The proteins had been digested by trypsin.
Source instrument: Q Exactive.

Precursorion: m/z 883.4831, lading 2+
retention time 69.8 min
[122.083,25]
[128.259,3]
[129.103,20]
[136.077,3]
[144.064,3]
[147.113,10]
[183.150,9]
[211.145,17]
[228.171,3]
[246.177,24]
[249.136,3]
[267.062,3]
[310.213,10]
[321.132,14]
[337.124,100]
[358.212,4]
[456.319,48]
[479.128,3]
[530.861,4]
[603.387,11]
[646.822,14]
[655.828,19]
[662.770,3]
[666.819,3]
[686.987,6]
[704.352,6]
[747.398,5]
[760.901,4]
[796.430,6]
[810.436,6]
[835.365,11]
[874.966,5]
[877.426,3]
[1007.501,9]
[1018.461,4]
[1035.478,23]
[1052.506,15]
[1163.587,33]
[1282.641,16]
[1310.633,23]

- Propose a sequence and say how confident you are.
  TNQYRGDSIKFPIVK, 99%

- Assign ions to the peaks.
  147.113 y1
246.177 y2
456.319 y4
603.387 y5
835.365 b7
1035.478 b9
1163.587 b10
1310.633 b11
655.828 b11^2+
704.352 b12^2+
760.901 b13^2+
810.436 b14^2+
129.103 y1-H2O
228.171 y2-H2O
1018.461 b9-NH3
646.822 b11-H2O^2+
874.966 prec-NH3^2+
183.150 int PI-CO
211.145 int PI
310.213 int PIV
358.212 int FPI
136.077 imm Y

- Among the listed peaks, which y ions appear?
  y1, y2, y4 and y5.

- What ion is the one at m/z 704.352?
  The peak at m/z 704.352 is assigned to b12^2+, which represents the first 12 residues (TNQYRGDSIKFP), charge 2+.

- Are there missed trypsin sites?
  The count is 2, after R5 and K10.

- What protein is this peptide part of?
  60S ribosomal protein L18a (GSPATT00006197001, A0C0M7), residues 154 to 168; number of other genes with the same peptide: 2.